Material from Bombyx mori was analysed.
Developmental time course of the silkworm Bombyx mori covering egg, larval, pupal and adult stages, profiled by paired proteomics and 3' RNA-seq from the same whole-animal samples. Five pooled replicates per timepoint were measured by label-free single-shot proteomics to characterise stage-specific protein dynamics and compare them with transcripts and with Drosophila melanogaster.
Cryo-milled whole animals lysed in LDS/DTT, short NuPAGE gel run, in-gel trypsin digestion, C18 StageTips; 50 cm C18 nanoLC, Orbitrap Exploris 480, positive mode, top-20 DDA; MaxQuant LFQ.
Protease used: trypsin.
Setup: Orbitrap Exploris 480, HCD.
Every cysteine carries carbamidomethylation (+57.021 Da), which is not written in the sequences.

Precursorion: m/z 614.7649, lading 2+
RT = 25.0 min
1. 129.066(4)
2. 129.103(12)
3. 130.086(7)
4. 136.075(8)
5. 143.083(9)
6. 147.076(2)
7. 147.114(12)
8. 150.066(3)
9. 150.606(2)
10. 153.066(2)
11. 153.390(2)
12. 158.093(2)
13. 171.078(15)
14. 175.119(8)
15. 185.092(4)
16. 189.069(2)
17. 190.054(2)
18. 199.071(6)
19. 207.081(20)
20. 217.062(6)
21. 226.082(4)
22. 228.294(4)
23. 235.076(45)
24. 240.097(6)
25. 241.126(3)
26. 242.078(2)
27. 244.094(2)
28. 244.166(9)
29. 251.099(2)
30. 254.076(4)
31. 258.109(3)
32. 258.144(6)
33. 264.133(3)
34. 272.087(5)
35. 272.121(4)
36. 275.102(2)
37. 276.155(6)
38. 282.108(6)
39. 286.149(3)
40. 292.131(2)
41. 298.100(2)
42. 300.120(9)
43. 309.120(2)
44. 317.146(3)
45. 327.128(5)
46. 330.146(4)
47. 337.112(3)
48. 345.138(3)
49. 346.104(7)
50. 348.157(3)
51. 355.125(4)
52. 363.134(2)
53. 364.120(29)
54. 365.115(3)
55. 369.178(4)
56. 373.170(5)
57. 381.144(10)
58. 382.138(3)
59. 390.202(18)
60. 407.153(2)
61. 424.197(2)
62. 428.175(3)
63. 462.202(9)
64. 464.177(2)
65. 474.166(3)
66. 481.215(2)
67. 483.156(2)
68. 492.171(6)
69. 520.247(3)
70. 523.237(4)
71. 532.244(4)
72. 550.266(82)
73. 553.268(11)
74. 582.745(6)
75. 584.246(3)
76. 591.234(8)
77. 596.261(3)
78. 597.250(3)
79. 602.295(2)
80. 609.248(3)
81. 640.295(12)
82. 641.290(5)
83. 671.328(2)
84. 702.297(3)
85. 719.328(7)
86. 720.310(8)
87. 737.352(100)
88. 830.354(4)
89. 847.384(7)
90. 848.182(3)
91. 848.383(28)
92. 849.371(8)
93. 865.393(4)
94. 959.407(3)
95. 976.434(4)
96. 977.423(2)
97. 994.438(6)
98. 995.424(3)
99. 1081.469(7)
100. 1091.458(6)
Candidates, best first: {"M[+15.9949]SEQPSYNEK": "confident"}
Modified residues: oxidation on M1; Molecular formula: C50H77N13O21S; Theoretical neutral mass: 1227.5078 Da; Mass error: +6.1 ppm; Intensity explained: 60%; Protein: Egg-specific protein (693022, Q17219); Precursor neutral mass: 1227.515 Da; Peptide ends: one end was not made by the enzyme
Fragment annotation: {"129.103": "y1-H2O", "130.086": "y1-NH3", "136.075": "imm Y", "147.114": "y1", "171.078": "b2-CH4SO", "185.092": "internal PS", "207.081": "a2", "217.062": "b2-H2O", "226.082": "internal NE-H2O", "235.076": "b2", "240.097": "internal EQ-H2O", "244.094": "internal NE", "258.109": "internal EQ", "258.144": "y2-H2O", "276.155": "y2", "300.120": "b3-CH4SO", "330.146": "internal PSY-H2O", "346.104": "b3-H2O", "348.157": "internal PSY", "364.120": "b3", "369.178": "y6++", "373.170": "y3-NH3", "390.202": "y3", "424.197": "y7-H2O++", "462.202": "internal PSYN", "474.166": "b4-H2O", "492.171": "b4", "532.244": "y9-H2O++", "553.268": "y4", "640.295": "y5", "719.328": "y6-H2O", "720.310": "y6-NH3", "737.352": "y6", "847.384": "y7-H2O", "848.383": "y7-NH3", "865.393": "y7", "976.434": "y8-H2O", "977.423": "y8-NH3", "994.438": "y8", "1081.469": "y9"}